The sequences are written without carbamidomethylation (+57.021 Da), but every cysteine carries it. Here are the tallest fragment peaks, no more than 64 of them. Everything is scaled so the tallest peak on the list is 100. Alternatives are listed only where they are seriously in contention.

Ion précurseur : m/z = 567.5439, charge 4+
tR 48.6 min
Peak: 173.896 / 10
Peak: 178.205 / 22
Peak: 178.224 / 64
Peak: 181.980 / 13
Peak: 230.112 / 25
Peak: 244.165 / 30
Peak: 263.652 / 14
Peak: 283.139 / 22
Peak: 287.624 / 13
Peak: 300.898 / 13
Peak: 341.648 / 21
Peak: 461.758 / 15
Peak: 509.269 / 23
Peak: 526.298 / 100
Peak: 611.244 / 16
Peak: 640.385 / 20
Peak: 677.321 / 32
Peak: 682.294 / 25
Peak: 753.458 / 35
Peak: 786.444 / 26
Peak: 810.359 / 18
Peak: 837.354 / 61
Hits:
1. SQHSGNAQVTQTK(gg)FLPNAPK	90%
Mods: a diglycine remnant of ubiquitin on K13 | Molecular formula: C97H155N31O32 | Theoretical neutral mass: 2266.1454 Da | Precursor mass error: +0.5 ppm | Matched intensity: 52% | Backbone bonds with an ion: 6 of 19 | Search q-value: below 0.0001 | From protein: ATP-dependent RNA helicase DDX1 (DDX1, Q92499) | Protein positions: 269-288 | Order taken from the database: S1-N6, V9-K13, F14-L15, P16-A18, P19-K20
What each peak is:
mz,ion
230.112,int TQ
244.165,y2
263.652,y5++
283.139,int PNA
341.648,b7++
509.269,y5-NH3
526.298,y5
611.244,b6
682.294,b7
786.444,y7
810.359,b8

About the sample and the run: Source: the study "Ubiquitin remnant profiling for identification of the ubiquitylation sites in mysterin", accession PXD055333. Sample origin: Homo sapiens. Proteolysis: trypsin. Fragmentation by HCD; spectra measured on Orbitrap Fusion Lumos.